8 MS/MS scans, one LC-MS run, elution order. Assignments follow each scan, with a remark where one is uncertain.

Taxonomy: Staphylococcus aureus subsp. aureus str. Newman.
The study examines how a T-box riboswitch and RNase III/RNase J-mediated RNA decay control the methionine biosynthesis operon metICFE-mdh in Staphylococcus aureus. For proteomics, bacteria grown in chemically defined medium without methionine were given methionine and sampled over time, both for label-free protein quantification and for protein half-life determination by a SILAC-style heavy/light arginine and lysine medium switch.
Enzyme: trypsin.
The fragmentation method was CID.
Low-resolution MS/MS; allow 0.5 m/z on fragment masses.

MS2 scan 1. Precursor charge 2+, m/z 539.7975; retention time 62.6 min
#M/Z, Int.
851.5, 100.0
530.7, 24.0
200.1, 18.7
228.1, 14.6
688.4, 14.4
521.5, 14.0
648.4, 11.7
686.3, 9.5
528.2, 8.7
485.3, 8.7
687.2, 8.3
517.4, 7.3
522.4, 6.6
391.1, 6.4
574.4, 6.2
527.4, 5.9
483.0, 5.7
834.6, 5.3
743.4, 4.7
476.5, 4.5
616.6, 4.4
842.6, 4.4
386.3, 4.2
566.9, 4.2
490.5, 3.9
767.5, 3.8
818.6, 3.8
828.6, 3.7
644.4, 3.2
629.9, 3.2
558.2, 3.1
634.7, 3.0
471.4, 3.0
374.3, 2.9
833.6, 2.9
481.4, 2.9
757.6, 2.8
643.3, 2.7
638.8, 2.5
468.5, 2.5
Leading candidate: [Carbamidomethyl]-AVYNSILNK - 60%
Peak assignments:
ion	m/z
y3	374.3
y5	574.4
y6	688.4
y7	851.5
b2	228.1
b3	391.1
b7	818.6
y7-H2O	833.6
y7-NH3	834.6
a2	200.1
precursor-H2O²⁺	530.7

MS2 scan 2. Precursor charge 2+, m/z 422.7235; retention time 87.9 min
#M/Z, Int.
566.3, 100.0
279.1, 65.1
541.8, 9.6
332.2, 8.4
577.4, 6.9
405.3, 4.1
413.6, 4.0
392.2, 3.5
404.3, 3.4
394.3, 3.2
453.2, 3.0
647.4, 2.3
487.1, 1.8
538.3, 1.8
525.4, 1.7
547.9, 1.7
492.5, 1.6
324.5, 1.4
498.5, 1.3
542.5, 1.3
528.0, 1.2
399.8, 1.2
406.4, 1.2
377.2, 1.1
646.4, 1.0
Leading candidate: no peptide assigned

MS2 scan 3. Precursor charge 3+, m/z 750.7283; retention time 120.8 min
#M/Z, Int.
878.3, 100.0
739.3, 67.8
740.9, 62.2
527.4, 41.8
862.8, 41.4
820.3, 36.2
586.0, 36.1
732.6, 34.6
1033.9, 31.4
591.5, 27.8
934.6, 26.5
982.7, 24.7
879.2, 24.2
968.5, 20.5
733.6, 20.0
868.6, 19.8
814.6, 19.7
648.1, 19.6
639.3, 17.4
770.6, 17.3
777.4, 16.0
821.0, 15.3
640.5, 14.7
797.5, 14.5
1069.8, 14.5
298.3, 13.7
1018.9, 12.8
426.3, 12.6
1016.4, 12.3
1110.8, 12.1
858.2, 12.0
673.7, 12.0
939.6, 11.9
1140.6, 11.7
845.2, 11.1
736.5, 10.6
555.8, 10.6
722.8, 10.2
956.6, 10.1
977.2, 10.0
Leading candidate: VDLNNTIGEIAQNNNLTQLR[Label:13C(6)15N(4)] - 99%
Elemental formula: C87[13C]6H158N26[15N]4O34
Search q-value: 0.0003
Protein match: 2,3-bisphosphoglycerate-independent phosphoglycerate mutase (gpmI, P64269)
Residues: 305-324
Peak assignments:
ion	m/z
y2	298.3
y3	426.3
y4	527.4
y5	640.5
y7	868.6
y8	982.7
y9	1110.8
y10²⁺	591.5
y11²⁺	648.1
y13²⁺	740.9
y18²⁺	1018.9
b7	770.6
b9	956.6
b10	1069.8
b11	1140.6
b16²⁺	862.8
b18²⁺	977.2
b19²⁺	1033.9
y6-H2O	736.5
b9-NH3	939.6

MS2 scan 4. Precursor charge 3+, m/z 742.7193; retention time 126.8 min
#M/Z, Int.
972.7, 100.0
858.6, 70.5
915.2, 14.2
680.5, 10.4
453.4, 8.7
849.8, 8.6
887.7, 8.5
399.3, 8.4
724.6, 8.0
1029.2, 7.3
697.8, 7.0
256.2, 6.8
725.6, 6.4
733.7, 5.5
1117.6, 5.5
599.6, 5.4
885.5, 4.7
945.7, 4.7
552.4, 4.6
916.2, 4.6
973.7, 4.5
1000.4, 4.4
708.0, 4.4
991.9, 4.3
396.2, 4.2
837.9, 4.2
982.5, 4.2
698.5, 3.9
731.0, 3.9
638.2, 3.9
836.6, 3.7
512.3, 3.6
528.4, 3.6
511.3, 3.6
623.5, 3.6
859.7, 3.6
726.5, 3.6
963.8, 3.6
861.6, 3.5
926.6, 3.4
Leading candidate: IIETAPTDYLSWGVGAVGNPR[Label:13C(6)15N(4)] - 99%
Elemental formula: C94[13C]6H154N22[15N]4O31
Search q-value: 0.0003
Peak assignments:
ion	m/z
y3	396.2
y4	453.4
y5	552.4
y6	623.5
y7	680.5
y9	836.6
y16²⁺	849.8
y17²⁺	885.5
b5	528.4
b7	726.5
b10	1117.6
b13²⁺	724.6
b17²⁺	887.7
b19²⁺	972.7

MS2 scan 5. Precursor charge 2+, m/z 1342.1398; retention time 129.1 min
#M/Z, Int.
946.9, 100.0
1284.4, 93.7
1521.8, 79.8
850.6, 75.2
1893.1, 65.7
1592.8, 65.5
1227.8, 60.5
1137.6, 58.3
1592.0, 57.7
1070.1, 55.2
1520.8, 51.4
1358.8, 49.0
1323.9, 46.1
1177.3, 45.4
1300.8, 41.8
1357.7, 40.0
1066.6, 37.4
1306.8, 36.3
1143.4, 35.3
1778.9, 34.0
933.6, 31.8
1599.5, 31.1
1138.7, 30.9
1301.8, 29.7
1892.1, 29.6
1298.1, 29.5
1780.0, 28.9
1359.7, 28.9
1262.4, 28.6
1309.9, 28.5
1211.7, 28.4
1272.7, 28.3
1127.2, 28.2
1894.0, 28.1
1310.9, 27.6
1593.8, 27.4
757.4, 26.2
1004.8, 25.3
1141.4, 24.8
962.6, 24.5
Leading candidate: DITTIMDN[Deamidated]GEAYGYATDKIVEYAK via the M+1 peak - 65%; or DITTIMDNGEAYGYATDKIVEYAK via the M+2 peak - 25%
A deamidated peptide is hard to tell from a heavier isotope of the unmodified one.
Protein match: Adenine phosphoribosyltransferase (apt, A6QHH7)
Residues: 22-45
Peak assignments (top candidate):
ion	m/z
y7	850.6
y9	1066.6
y10	1137.6
y11	1300.8
y12	1357.7
y13	1520.8
y14	1592.0
y17	1893.1
y17²⁺	946.9
y18²⁺	1004.8
y19²⁺	1070.1
y21²⁺	1177.3
y22²⁺	1227.8
y23²⁺	1284.4
b9	962.6
y10 isotope	1138.7
y11 isotope	1301.8
y17 isotope	1894.0

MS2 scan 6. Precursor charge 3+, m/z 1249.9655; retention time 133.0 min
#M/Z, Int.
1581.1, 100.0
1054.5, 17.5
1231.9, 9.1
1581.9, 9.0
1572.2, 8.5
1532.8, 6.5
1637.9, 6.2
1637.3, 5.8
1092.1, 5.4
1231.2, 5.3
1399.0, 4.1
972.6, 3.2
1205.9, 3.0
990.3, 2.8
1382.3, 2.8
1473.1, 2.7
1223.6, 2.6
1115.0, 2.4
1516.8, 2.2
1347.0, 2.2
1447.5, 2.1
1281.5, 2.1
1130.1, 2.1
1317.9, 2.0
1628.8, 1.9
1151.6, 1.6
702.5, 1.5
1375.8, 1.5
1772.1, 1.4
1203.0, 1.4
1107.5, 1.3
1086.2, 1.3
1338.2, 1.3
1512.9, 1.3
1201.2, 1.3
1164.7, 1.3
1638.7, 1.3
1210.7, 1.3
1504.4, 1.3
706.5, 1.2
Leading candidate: QVFVIPGNEAMTPIAEVHTEISEPDHQAILDFAK via the M+1 peak - 45%; or QVFVIPGNEAMTPIAEVHTEISEPDHQ[Deamidated]AILDFAK - 10%
A deamidated peptide is hard to tell from a heavier isotope of the unmodified one.
Peak assignments (top candidate):
ion	m/z
y23²⁺	1281.5
y24²⁺	1347.0
y25²⁺	1382.3
y29²⁺	1581.1
y29³⁺	1054.5
y30²⁺	1637.3
y30³⁺	1092.1
b21-H2O²⁺	1130.1
y29-NH3²⁺ or y29-H2O²⁺	1572.2

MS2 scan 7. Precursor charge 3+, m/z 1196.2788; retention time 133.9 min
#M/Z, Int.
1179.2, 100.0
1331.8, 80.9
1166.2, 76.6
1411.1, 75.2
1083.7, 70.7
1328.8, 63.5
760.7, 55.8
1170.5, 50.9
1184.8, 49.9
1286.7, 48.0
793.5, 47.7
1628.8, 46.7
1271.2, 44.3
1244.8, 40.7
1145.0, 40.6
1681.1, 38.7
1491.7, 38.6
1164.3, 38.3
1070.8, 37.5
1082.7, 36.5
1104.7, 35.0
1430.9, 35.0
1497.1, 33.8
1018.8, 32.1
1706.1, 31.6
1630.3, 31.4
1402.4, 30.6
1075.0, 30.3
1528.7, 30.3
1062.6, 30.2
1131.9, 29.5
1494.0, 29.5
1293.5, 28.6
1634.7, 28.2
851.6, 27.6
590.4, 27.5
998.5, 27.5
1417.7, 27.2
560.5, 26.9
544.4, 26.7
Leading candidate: none found

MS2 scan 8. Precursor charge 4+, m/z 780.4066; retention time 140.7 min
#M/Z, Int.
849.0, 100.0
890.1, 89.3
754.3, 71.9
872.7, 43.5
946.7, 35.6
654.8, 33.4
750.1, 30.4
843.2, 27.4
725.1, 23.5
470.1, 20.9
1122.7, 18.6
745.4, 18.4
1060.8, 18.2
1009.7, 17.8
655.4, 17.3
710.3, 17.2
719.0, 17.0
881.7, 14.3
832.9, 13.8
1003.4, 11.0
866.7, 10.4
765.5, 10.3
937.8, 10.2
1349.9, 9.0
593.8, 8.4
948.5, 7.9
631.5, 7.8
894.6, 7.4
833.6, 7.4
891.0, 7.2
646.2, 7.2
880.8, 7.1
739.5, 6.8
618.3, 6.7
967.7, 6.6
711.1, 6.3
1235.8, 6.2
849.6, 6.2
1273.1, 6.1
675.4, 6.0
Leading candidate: LGDLAPTLLDLLNVEQPEDMTGESLIKH[Carbamidomethyl] - 20%; or LGDLAPTLLDLLNVE[Carbamidomethyl]QPEDMTGESLIKH - 5%
Too few site-determining ions to place the modification firmly.
Peak assignments (top candidate):
ion	m/z
b9	894.6
b10	1009.7
b11	1122.7
b12	1235.8
b13	1349.9
b13²⁺	675.4
b14²⁺	725.1
y6-H2O	765.5